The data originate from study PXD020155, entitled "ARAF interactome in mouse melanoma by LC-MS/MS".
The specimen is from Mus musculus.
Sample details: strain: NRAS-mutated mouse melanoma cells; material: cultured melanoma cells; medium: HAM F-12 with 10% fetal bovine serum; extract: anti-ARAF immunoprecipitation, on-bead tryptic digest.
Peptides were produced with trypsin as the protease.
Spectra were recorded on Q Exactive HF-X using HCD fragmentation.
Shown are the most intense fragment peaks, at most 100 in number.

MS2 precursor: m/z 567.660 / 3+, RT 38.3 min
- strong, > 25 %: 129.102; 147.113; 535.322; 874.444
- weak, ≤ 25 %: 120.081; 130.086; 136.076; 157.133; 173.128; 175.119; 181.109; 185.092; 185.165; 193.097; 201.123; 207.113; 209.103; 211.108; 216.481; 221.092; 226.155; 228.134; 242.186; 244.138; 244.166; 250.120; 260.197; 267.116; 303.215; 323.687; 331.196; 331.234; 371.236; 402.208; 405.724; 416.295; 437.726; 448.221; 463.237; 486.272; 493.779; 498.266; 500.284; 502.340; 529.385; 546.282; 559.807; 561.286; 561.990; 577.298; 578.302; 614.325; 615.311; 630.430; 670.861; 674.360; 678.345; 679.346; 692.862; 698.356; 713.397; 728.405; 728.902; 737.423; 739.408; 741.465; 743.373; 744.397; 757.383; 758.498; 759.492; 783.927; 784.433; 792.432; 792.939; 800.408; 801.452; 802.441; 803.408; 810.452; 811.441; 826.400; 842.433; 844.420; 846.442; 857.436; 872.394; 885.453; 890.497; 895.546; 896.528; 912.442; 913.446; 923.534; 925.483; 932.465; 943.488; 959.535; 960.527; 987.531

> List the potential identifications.
VQTRLDETQTLLRK
Estimated confidence: almost certain

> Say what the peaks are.
147.113 y1 +K, 303.215 y2 +R, 416.295 y3 +L, 529.385 y4 +L, 630.430 y5 +T, 758.498 y6 +Q, 737.423 y12 2+, 801.452 y13 2+ +Q, 228.134 b2 +VQ, 713.397 b6, 842.433 b7 +E, 943.488 b8 +T, 129.102 y1-H2O, 130.086 y1-NH3, 741.465 y6-NH3, 371.236 y6-NH3 2+, 728.902 y12-NH3 2+, 792.939 y13-NH3 2+, 211.108 b2-NH3, 925.483 b8-H2O, 463.237 b8-H2O 2+, 561.990 precursor-NH3 3+

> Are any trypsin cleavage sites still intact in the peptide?
2, on the C-terminal side of R4 and R13.

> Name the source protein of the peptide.
Dynactin subunit 1 (Dctn1, O08788), residues 994 to 1007.

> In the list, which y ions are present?
y1, y2, y3, y4, y5, y6, y12 and y13.